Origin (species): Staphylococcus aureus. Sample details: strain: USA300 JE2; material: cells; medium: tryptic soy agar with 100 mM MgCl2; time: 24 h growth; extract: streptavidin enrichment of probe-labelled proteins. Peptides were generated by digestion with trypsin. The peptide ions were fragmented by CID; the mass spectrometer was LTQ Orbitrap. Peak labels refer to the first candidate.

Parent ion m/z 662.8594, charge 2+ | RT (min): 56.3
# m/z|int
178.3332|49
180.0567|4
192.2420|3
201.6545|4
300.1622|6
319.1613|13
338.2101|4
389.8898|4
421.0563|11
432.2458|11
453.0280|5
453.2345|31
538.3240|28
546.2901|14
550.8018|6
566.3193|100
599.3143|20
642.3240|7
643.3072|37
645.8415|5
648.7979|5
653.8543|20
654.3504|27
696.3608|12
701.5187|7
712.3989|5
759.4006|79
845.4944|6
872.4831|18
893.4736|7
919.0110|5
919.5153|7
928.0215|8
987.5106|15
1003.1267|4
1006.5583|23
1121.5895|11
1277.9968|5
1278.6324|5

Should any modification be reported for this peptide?
Yes, the peptide is modified: cyclisation to pyroglutamate on the N-terminus.

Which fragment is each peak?
y3 319.1613
b3 338.2101
y4 432.2458
b4 453.2345
a5 538.3240
y5 546.2901
y10(2+) 550.8018
b5 566.3193
y6-H2O 642.3240
y6-NH3 643.3072
precursor-H2O(2+) 653.8543
precursor-NH3(2+) 654.3504
y7 759.4006
y8 872.4831
b8 893.4736
y9 987.5106
b9 1006.5583
b10 1121.5895

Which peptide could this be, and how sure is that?
(-17.03)-QLLDIVNNLDGK (0.99)

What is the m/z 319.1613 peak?
The peak at m/z 319.1613 belongs to y3, i.e. the last 3 residues (DGK), charge 1+.

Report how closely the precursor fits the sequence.
Compared with the calculated m/z (662.8590), the error amounts to +0.6 ppm.

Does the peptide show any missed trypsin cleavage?
No site was missed.